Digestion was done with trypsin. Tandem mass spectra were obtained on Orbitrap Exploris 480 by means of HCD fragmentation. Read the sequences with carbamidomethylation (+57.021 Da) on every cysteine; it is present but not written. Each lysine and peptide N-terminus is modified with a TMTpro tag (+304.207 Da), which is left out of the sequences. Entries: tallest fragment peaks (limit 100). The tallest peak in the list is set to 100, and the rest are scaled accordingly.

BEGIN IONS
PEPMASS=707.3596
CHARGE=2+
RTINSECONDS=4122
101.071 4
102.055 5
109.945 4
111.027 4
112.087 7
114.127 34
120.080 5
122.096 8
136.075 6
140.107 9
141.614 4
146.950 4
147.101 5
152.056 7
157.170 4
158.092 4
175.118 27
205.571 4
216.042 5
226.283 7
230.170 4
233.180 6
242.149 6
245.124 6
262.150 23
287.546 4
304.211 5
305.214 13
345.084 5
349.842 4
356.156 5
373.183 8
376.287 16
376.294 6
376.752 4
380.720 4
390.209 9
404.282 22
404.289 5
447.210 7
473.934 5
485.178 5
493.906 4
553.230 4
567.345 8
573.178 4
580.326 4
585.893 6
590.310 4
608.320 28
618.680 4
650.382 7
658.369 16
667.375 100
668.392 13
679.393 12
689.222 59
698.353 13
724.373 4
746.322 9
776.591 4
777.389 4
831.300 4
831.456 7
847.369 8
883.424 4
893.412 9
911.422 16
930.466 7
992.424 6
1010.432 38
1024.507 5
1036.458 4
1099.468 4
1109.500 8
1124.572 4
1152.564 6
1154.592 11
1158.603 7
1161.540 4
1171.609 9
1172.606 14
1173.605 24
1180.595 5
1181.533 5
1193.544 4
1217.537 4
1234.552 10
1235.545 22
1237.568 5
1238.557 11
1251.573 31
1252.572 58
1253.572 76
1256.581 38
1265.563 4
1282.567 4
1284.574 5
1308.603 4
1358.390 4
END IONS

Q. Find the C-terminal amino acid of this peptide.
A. Arginine, i.e. R.

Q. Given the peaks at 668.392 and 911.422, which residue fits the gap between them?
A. The match is tyrosine (Y) with phosphorylation: gap 243.030, residue mass 243.030.

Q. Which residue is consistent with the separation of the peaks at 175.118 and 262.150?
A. Gap: 87.032 | Match: serine (S) | Residue mass: 87.032

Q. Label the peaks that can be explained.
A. 1010.432 = y_7 | 175.118 = y_1 | 262.150 = y_2 | 404.282 = b_1 | 376.287 = a_1 | 911.422 = b_4 | 658.369 = prec-H3PO4^2 | 668.392 = b_3 | 698.353 = prec-H2O^2 | 305.214 = intact tag | 893.412 = b_4-H2O | 390.209 = y_3 | 746.322 = y_5 | 567.345 = b_2 | 373.183 = y_3-NH3 | 847.369 = y_6 | 112.087 = immonium R-NH3 | 650.382 = b_3-H2O | 1152.564 = b_6 | 136.075 = immonium Y | 245.124 = y_2-NH3 | 992.424 = y_7-H2O | 1024.507 = b_5 | 216.042 = immonium Y(ph) | 485.178 = internal-Y[Phospho]IQ | 883.424 = a_4 | 1124.572 = a_6 | 101.071 = immonium Q | 158.092 = y_1-NH3

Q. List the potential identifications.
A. VYTY[Phospho]IQSR [secure, 99%]

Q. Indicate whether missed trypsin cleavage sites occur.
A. Zero.

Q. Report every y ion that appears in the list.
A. y1, y2, y3, y5, y6 and y7.

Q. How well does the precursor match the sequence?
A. Error +1.5 ppm vs. calculated m/z 707.3586.

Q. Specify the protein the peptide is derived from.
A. Dual specificity tyrosine-phosphorylation-regulated kinase 2 (DYRK2, Q92630), residues 379 to 386; the same sequence is also encoded elsewhere (other genes: 1).